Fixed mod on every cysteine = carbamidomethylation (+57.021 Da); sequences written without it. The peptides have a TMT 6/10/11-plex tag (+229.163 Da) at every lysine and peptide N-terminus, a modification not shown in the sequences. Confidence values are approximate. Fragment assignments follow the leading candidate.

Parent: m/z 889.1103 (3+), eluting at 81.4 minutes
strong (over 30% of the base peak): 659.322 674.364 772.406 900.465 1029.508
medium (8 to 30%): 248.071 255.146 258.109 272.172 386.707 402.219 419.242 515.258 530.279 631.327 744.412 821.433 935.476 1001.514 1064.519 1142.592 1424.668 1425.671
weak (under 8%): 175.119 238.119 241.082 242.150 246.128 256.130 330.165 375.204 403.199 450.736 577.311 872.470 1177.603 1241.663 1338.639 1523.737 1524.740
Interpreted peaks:
175.12 y1 +R
272.17 y2 +P
419.24 y3 +F
577.31 y5 +SA
674.36 y6 +P
821.43 y7 +F
935.48 y8 +N
1064.52 y9 +E
1177.60 y10 +I
1424.67 y12 +SC
1523.74 y13 +V
402.22 b2 +GD
530.28 b3 +Q
659.32 b4 +E
772.41 b5 +L
900.47 b6 +Q
1029.51 b7 +E
1142.59 b8 +I
1241.66 b9 +V
255.15 y2-17
631.33 a4
744.41 a5
872.47 a6
1001.51 a7
238.12 int. PSA-18
242.15 int. LQ
248.07 int. SC
256.13 int. PSA
258.11 int. QE
403.20 int. FPSA
1425.67 y12 M+1
1524.74 y13 M+1
Putative peptide: GDQELQEIVSCIENFPSAFPR, probability 0.99
PTMs: only the fixed ones | Precursor error: +1.3 ppm | Intensity explained: 88% | Cleavages seen: 17 of 20 | Observed mass: 2664.309 Da | Order not fixed by the main ion series: G1-D2, S10-C11, S17-A18

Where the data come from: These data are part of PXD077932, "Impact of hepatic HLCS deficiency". The sample comes from Mus musculus. Experimental condition: run type: fraction series; material: liver; genotype: Hlcs floxed; time: 24 h fasted; tmt mix: eGFP-injected control and iCre-injected Hlcs liver knockout; fraction: 5. Proteins were proteolysed with trypsin. Setup: Orbitrap Fusion Lumos, HCD.